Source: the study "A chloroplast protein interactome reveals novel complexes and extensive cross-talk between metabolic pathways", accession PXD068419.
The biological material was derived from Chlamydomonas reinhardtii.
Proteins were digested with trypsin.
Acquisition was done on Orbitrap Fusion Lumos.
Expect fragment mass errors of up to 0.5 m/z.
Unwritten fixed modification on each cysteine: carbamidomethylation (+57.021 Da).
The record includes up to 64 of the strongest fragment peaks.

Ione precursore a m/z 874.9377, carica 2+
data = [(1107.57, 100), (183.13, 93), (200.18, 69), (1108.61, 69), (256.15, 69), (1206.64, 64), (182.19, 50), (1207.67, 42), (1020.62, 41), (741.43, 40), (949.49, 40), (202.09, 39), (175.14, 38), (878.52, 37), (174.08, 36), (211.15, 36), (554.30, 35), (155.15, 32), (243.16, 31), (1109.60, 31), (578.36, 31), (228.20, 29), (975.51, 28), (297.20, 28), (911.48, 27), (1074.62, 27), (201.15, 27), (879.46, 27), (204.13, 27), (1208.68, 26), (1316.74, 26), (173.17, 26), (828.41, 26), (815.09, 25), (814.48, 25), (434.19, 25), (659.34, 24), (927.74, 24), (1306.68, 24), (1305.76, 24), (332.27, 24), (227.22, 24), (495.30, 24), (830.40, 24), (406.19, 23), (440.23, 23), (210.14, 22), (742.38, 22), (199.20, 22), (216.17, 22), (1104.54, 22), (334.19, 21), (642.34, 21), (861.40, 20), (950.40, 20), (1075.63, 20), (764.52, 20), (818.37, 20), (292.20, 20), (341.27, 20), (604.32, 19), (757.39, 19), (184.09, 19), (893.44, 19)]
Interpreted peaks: 204.13 y2 +GK; 332.27 y3 +K; 495.30 y4 +Y; 642.34 y5 +M[Oxidation]; 757.39 y6 +D; 828.41 y7 +A; 975.51 y8 +F; 256.15 b3 +AAL; 1107.57 b10; 228.20 a3; 341.27 a4; 1108.61 b10 13C
Peptide matches: {"AALLNQYFADM[Oxidation]YKGK": "99%"}
Monoisotopic mass: 1747.8603 Da; Explained intensity: 22%; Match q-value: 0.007; Protein: glutamate--tRNA ligase (CHLRE_11g467547v5, A8JF35); Protein positions: 253-267